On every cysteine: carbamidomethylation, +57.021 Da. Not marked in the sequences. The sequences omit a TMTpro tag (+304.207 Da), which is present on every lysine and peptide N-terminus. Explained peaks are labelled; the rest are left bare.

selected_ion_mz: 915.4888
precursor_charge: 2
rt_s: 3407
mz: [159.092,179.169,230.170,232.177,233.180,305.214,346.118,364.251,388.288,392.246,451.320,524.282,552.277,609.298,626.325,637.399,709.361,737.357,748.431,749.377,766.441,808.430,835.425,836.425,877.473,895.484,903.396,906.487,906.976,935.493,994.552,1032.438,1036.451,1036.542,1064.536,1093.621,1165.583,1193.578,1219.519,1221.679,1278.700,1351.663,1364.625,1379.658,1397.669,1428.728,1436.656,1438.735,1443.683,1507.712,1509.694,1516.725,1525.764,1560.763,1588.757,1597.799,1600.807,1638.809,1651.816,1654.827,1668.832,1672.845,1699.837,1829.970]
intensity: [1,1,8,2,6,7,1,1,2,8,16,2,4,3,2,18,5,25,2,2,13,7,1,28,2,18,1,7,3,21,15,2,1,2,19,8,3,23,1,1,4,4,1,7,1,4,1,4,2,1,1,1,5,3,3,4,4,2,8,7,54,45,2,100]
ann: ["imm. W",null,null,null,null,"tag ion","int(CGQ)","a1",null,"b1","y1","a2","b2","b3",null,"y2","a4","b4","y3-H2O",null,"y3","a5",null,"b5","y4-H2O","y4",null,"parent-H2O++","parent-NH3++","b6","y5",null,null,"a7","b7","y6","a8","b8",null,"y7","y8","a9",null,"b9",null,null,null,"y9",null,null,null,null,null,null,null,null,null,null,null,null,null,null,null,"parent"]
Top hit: SCGQVVEEWK - 0.99
Mods: only the fixed ones
Chemical formula: C68[13C]14H130N16[15N]4O24S
Mass error: -0.4 ppm
Bonds covered: 9 of 9
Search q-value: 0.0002
From protein: Sodium/potassium-transporting ATPase subunit beta-2 (Atp1b2, P13638)
Residues: 9-18
Precursor neutral mass: 1828.963 Da

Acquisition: Biological source: Rattus norvegicus. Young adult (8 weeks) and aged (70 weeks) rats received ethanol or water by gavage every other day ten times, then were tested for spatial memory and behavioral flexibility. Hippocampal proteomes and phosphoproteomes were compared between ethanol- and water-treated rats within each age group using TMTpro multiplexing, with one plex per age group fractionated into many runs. The sample: material: hippocampus; time: aged (70 weeks old at start); tmt mix: ethanol gavage and water gavage rats; fraction: 22. Enzymatic digestion was performed using trypsin. Measured on Q Exactive HF.